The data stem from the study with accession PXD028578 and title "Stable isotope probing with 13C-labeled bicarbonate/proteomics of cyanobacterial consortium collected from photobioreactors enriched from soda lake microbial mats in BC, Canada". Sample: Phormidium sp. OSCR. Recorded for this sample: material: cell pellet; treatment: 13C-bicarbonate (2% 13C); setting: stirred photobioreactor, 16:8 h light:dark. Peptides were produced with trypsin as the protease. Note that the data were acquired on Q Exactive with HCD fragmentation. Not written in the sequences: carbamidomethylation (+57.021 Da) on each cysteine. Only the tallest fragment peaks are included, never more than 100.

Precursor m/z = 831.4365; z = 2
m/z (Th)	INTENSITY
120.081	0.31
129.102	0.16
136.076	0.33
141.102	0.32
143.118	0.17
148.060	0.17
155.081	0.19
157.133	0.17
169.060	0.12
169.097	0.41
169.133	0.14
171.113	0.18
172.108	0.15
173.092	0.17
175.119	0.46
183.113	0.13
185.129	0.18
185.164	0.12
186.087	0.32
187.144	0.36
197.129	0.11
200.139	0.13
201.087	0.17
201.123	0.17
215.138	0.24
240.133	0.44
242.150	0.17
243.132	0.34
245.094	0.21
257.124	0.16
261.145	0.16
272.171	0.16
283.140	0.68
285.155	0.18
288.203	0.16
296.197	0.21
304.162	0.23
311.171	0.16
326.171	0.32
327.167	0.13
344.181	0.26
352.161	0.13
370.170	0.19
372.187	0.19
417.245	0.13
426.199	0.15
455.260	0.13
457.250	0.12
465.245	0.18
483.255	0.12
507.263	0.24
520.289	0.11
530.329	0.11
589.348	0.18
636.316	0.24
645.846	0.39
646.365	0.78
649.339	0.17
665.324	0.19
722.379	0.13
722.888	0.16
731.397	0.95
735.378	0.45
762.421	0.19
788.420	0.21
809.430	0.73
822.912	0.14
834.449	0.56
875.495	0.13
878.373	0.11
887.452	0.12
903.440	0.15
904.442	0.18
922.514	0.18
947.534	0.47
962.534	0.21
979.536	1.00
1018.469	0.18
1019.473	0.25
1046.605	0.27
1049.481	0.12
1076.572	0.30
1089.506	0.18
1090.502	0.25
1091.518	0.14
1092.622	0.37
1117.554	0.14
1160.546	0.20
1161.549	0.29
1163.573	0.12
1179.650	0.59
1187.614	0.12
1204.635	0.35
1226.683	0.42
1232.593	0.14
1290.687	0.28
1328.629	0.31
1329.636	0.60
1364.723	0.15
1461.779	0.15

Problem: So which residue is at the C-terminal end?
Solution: R, arginine.

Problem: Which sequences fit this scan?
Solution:
  LGNSPM(ox)VLVVEAFNR (confidence 99%)

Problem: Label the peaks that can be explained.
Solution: 120.08 [imm. F], 143.12 [a2], 171.11 [b2], 175.12 [y1], 285.16 [b3], 372.19 [b4], 507.26 [y4], 636.32 [y5], 645.85 [y11²⁺], 735.38 [y6], 834.45 [y7], 947.53 [y8], 1046.61 [y9], 1226.68 [y11-CH4SO], 1290.69 [y11]

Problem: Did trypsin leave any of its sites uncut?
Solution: Missed sites: 0.

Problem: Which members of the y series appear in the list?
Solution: y1, y4, y5, y6, y7, y8, y9 and y11.

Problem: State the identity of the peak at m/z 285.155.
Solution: The signal at m/z 285.155 is annotated b3: the first 3 residues (LGN), charge 1+.